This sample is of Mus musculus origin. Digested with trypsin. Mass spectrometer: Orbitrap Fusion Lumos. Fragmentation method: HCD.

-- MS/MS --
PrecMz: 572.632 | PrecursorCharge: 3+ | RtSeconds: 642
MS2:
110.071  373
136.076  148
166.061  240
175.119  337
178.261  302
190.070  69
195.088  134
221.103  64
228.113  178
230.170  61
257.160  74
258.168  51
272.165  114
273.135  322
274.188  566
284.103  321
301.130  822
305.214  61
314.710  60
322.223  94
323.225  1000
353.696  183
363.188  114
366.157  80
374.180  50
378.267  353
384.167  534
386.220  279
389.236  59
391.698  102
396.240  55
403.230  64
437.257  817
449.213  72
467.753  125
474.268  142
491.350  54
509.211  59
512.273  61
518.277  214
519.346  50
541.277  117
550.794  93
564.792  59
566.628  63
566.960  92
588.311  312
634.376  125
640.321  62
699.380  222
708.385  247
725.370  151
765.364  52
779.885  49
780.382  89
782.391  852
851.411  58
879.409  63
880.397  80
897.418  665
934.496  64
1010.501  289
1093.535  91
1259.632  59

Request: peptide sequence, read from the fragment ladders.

Precursor m/z 572.632, charge 3+, neutral mass 1714.874 Da.

y ladder, read from the C-terminal end, beginning with water plus a proton (19.018):
y1 175.119: +156.101 = R
y2 274.188: +99.069 = V
y3 403.230: +129.042 = E
y4 474.268: +71.038 = A
y5 588.311: +114.043 = N
y6 725.370: +137.059 = H
y7 782.391: +57.021 = G
y8 897.418: +115.027 = tentatively D
y9 1010.501: +113.083 = L/I
MH+ - last y ion: 705.38 = a stretch of undetermined residues

These singly charged ions give only part of the sequence: (705.38 Da)L(115.027 Da)GHNAEVR. Mass does not tell L from I, so L stands for either.

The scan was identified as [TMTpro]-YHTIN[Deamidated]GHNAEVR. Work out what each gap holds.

- [TMTpro]-YHT: calculated 705.377, observed 705.38
- N[Deamidated]: calculated 115.027, observed 115.027
Total: 1714.871 Da calculated, 1714.874 Da from the precursor.

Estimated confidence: confident
Ions assigned: imm. H at 110.071, imm. Y at 136.076, y1 at 175.119, int GH at 195.088, y2-NH3 at 257.160, y2 at 274.188, tag ion at 305.214, b3 2+ at 353.696, y6 2+ at 363.188, y7 2+ at 391.698, y3 at 403.230, y8 2+ at 449.213, b5 2+ at 467.753, y4 at 474.268, b7 2+ at 564.792, p-H2O 3+ at 566.628, p-NH3 3+ at 566.960, y5 at 588.311, y6 at 725.370, y7-NH3 at 765.364, y7 at 782.391, y8-H2O at 879.409, y8-NH3 at 880.397, y8 at 897.418, b5 at 934.496, y9 at 1010.501, y10-H2O at 1093.535